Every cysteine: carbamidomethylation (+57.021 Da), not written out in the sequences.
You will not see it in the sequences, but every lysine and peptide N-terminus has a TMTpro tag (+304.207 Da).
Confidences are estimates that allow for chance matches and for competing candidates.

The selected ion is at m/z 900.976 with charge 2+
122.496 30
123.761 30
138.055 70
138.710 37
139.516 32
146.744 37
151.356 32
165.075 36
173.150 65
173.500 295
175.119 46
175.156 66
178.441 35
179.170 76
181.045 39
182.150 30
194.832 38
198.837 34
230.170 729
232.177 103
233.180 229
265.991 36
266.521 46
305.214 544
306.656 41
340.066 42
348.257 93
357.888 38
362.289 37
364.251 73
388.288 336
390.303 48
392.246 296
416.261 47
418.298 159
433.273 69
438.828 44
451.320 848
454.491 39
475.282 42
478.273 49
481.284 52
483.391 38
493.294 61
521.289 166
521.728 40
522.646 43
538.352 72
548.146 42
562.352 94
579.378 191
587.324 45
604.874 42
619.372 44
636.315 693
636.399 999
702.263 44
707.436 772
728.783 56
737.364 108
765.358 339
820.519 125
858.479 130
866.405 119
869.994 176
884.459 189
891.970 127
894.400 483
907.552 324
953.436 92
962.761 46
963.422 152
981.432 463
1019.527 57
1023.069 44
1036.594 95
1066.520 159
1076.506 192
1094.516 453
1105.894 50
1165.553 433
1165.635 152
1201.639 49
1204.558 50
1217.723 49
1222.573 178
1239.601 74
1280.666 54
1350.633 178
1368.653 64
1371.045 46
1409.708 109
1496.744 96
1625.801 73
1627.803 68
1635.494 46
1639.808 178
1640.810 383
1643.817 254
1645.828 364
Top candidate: SEDEESLAGQK, confident, 99%
Molecular formula: C63[13C]14H127N15[15N]4O29
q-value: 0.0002
From protein: Microspherule protein 1 (Mcrs1, G3V9E0)
Protein's organism: Rattus norvegicus
Precursor neutral mass: 1799.937 Da
Residues whose order the peaks leave open: none
Identified fragments: 636.40 [y3], 451.32 [y1], 707.44 [y4], 636.32 [b3], 305.21 [intact tag], 894.40 [b5], 981.43 [b6], 1094.52 [b7], 1165.55 [b8], 765.36 [b4], 907.55 [y6], 392.25 [b1], 1076.51 [b7-18], 579.38 [y2], 1222.57 [b9], 1350.63 [b10], 521.29 [b2], 1066.52 [a7], 963.42 [b6-18], 1165.64 [y8], 891.97 [p-18^2], 820.52 [y5], 866.41 [a5], 1409.71 [y10], 737.36 [a4], 1036.59 [y7], 562.35 [y2-17], 953.44 [a6], 364.25 [a1], 493.29 [a2], 1280.67 [y9], 1204.56 [b9-18], 619.37 [y3-17]

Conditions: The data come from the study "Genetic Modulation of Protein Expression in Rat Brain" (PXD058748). The material is from Rattus norvegicus. Recorded for this sample: material: whole brain. Proteins were cut into peptides with trypsin. Instrument: Orbitrap Fusion; fragmentation: HCD.